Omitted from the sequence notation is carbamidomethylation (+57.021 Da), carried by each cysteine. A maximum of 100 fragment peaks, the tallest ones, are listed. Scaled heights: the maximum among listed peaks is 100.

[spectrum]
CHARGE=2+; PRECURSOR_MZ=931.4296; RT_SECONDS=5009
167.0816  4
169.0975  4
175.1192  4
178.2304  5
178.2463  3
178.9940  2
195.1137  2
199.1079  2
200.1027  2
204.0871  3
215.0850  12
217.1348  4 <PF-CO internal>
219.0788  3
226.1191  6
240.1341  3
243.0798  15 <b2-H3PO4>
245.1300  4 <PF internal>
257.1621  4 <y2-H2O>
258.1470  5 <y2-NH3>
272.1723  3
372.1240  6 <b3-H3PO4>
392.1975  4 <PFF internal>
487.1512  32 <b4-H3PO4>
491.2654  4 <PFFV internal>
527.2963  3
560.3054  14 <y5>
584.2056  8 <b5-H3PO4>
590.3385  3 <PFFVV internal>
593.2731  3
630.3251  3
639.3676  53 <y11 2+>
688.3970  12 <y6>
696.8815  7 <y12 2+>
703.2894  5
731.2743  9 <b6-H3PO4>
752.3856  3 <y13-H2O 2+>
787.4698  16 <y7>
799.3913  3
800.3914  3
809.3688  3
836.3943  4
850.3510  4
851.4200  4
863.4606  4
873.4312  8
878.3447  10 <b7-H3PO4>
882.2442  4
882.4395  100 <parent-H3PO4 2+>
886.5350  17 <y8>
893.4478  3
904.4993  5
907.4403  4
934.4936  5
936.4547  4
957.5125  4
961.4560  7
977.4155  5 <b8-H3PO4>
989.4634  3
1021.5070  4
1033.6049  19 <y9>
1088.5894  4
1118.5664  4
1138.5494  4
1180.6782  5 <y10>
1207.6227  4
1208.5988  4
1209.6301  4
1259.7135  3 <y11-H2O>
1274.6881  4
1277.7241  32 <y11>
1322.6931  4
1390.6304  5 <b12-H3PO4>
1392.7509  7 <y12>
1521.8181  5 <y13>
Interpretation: [Acetyl]-S[Phospho]MEDPFFVVKGEVQK
Confidence: 99%
Calculated monoisotopic mass: 1860.8369 Da
Mass error: +4.2 ppm
Explained intensity: 70%
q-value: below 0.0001
Precursor neutral mass: 1860.845 Da
Order taken from the database: S1-M2, G11-K15

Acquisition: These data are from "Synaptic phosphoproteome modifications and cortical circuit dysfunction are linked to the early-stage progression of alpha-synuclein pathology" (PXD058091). organism=Mus musculus. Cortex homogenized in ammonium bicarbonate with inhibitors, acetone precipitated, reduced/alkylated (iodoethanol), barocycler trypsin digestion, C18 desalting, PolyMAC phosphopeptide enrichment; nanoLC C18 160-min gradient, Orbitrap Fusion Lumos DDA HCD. Sample conditions: strain: C57; material: sensorimotor cortex homogenate; treatment: alpha-synuclein preformed fibrils; time: 3 months post-injection; extract: phosphopeptide enrichment (PolyMAC). Protein digestion was performed with trypsin. Acquisition details: instrument Orbitrap Fusion Lumos, fragmentation HCD.